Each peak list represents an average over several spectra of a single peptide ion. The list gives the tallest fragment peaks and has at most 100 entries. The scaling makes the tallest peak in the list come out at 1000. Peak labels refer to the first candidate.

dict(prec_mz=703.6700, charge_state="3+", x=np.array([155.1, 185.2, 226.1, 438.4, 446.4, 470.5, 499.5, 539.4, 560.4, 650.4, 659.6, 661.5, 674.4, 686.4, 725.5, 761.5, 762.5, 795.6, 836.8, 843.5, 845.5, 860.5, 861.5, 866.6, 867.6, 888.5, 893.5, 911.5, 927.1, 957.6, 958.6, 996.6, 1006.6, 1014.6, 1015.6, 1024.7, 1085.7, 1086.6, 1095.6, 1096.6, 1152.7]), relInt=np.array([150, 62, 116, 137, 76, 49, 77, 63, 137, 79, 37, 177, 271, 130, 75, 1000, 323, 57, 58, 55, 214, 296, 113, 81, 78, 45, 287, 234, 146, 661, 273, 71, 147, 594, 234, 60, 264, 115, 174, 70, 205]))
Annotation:
| m/z | ion |
|---|---|
| 560.4 | y5 |
| 674.4 | y6 |
| 761.5 | y7 |
| 860.5 | y8 |
| 957.6 | y9 |
| 1014.6 | y10 |
| 1085.7 | y11 |
| 650.4 | b6 |
| 911.5 | b9 |
| 1024.7 | b10 |
| 1095.6 | b11 |
| 1152.7 | b12 |
| 843.5 | y8-NH3 |
| 893.5 | b9-H2O |
| 1006.6 | b10-H2O |
| 539.4 | b11-H2O²⁺ |
| 762.5 | y7 isotope |
| 861.5 | y8 isotope |
| 958.6 | y9 isotope |
| 1015.6 | y10 isotope |
| 1086.6 | y11 isotope |
| 1096.6 | b11 isotope |
Plausible peptides: {"TQPHDASSSLAGPVSNNRPSS": "confident"}
Modified residues: none
Bond coverage: 9 of 20
Order taken from the database: T1-A6, N17-S21

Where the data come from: The sample material stems from Zea mays. Frag. method: HCD. Fragment tolerance: 0.5 m/z.